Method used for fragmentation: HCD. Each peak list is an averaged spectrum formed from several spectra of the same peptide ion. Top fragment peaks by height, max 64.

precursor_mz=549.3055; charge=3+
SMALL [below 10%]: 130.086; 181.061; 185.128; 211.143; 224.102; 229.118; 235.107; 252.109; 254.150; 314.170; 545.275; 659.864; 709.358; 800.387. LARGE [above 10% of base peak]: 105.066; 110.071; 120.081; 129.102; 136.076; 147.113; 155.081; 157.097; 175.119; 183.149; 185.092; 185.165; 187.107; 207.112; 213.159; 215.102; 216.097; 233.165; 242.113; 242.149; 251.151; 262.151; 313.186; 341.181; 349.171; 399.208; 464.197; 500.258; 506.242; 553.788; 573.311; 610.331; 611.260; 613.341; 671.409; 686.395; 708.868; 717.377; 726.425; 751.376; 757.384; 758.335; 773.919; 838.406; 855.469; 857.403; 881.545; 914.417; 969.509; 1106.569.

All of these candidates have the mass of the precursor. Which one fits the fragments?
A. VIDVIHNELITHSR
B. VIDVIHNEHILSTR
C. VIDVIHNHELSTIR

The answer is VIDVIHNELITHSR, option A. The b and y ion matches total 15 for A, 11 for B and 10 for C.

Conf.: secure, 99%
Assigned peaks: 110.071 Imm-H | 175.119 y1 | 185.165 a2 | 187.107 int DV-28 | 213.159 b2 | 215.102 int DV | 229.118 int ID | 251.151 int IH | 252.109 int HN | 262.151 y2 | 399.208 y3 | 500.258 y4 | 545.275 y9-17^2 | 553.788 y9^2 | 610.331 y10^2 | 613.341 y5 | 659.864 y11^2 | 708.868 y12-17^2 | 709.358 y12-17^2 iso1 | 717.377 y12^2 | 726.425 y6 | 773.919 y13^2 | 855.469 y7 | 969.509 y8 | 1106.569 y9